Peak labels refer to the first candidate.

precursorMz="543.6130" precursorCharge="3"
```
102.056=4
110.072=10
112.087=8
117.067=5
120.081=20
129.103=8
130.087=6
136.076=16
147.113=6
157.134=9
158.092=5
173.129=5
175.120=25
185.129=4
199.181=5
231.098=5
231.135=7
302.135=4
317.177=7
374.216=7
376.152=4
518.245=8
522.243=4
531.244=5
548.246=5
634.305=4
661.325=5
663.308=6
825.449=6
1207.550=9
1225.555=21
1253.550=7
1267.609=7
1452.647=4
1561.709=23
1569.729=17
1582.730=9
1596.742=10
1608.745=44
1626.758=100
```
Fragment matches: 102.056 = a1 | 120.081 = imm F | 129.103 = y1-H2O | 130.087 = y1-NH3 | 136.076 = imm Y | 147.113 = y1 | 376.152 = b3-H2O | 825.449 = y7
Best candidate: EYTEAIPPYSFAIK
Est. probability: 60%

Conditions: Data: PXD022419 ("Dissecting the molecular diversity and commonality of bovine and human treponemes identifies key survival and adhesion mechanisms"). Recorded for this sample: material: cell pellet. Proteolytic enzyme: trypsin. Measurements were performed with Q Exactive as the instrument.